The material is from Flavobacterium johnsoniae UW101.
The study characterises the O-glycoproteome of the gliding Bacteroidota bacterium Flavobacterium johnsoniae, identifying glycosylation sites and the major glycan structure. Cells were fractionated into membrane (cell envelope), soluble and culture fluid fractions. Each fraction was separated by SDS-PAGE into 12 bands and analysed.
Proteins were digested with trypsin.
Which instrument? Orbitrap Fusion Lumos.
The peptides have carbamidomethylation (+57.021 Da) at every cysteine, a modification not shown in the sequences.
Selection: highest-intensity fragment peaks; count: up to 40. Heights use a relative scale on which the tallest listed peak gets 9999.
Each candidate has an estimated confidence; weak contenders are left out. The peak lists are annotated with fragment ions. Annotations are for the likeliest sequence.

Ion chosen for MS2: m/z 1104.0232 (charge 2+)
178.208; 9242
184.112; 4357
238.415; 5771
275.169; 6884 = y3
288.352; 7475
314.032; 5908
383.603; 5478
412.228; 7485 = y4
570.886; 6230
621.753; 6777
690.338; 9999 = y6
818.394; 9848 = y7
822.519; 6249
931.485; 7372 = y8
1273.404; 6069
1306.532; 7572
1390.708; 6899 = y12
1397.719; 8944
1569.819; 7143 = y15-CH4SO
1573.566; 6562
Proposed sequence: VACQDATAQM(+15.99)ALLQFMHAGK
Certainty: high
Alternative assignments: none close
Molecular formula: C93H151N27O29S3; Mass error: -0.7 ppm; Bonds covered: 6 of 19; Protein's organism: Flavobacterium johnsoniae; Precursor neutral mass: 2206.032 Da; Stretches of unproven order: V1-A8, Q9-L12, F15-M16, A18-K20